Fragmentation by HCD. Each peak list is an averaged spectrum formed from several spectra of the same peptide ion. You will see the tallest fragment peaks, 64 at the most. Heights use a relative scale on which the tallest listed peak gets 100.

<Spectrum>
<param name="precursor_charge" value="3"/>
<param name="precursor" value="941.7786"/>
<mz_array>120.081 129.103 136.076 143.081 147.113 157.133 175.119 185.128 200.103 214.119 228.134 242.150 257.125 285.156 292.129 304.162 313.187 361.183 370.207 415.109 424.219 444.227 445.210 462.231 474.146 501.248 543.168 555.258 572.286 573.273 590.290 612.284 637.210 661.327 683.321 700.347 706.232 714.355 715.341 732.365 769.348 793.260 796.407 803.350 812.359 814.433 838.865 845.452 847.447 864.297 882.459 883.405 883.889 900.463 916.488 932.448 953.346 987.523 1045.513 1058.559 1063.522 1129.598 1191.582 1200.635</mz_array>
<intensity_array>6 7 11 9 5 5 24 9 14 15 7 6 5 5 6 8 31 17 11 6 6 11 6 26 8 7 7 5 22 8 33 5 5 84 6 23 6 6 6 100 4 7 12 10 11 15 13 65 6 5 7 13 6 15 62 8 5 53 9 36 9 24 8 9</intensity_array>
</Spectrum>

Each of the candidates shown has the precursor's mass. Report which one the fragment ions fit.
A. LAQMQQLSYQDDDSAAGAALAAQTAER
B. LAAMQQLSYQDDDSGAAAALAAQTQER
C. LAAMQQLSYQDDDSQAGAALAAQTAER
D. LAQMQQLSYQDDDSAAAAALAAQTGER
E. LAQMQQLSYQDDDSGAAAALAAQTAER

Answer D: LAQMQQLSYQDDDSAAAAALAAQTGER. Counting the matched b and y ions gives 13 for A, 10 for B, 5 for C, 21 for D and 11 for E.

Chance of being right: 0.99
Explained peaks: 136.076 [immonium Y], 143.081 [int. AA], 157.133 [a2], 175.119 [y1], 185.128 [b2], 200.103 [int. AQ], 214.119 [int. AAA], 242.150 [int. QL], 257.125 [int. QQ], 285.156 [int. AAAA], 292.129 [int. YQ], 304.162 [y2], 313.187 [b3], 361.183 [y3], 370.207 [int. QQL], 444.227 [b4], 462.231 [y4], 474.146 [int. QDDD], 501.248 [int. MQQL], 555.258 [b5-NH3], 572.286 [b5], 590.290 [y5], 661.327 [y6], 683.321 [b6-NH3], 700.347 [b6], 714.355 [y7-H2O], 715.341 [y7-NH3], 732.365 [y7], 796.407 [b7-NH3], 845.452 [y8], 882.459 [b8-H2O], 900.463 [b8], 916.488 [y9], 987.523 [y10], 1045.513 [b9-H2O], 1058.559 [y11], 1063.522 [b9], 1129.598 [y12], 1191.582 [b10], 1200.635 [y13]